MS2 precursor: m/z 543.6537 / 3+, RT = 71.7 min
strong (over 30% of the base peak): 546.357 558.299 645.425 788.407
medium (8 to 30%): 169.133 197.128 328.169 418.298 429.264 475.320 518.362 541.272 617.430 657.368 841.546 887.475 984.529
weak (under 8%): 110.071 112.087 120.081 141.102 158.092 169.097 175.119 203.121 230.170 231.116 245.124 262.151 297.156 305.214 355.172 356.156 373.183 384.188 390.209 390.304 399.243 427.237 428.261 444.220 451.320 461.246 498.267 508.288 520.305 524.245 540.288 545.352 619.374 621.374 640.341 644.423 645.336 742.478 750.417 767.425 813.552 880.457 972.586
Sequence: [TMTpro]-IGAVPVMVPAQSR
How sure: 99%
PTMs: a TMTpro tag on the N-terminus | Chemical formula: C66[13C]7H126N18[15N]2O19S | Theoretical neutral mass: 1627.9404 Da | Explained intensity: 94% | Backbone bonds with an ion: 12 of 12 | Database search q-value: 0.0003 | Protein: Immunoglobulin superfamily member 11 (Igsf11, Q5U2P2) | Residues: 411-423 | Species: Rattus norvegicus | Observed mass: 1627.939 Da | Residues whose order the peaks leave open: none
Peaks accounted for: y1 +R (175.119); y2 +S (262.151); y3 +Q (390.209); y4 +A (461.246); y5 +P (558.299); y6 +V (657.368); y7 +M (788.407); y8 +V (887.475); y9 +P (984.529); b1 +[TMTpro]-I (418.298); b2 +G (475.320); b3 +A (546.357); b4 +V (645.425); b5 +P (742.478); b6 +V (841.546); b7 +M (972.586); y1-NH3 (158.092); y2-NH3 (245.124); y3-NH3 (373.183); y4-NH3 (444.220); y5-H2O (540.288); y5-NH3 (541.272); y6-NH3 (640.341); a1 (390.304); a3 (518.362); a4 (617.430); a6 (813.552); internal-PA-CO (141.102); internal-PA (169.097); internal-VP-CO (169.133); internal-VP (197.128); internal-VM-CO (203.121); internal-VM (231.116); internal-PAQ (297.156); internal-PVM (328.169); internal-PAQS (384.188); internal-VPVM (427.237); immonium R-NH3 (112.087); tag ion (305.214)

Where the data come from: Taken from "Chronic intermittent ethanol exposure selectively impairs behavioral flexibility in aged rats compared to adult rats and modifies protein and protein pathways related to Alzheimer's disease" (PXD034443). In terms of species, the sample is from Rattus norvegicus. The sample: material: hippocampus; time: young adult (8 weeks old at start); tmt mix: ethanol gavage and water gavage rats; fraction: 15. Digestion of the proteins employed trypsin. MS/MS acquired on Q Exactive HF.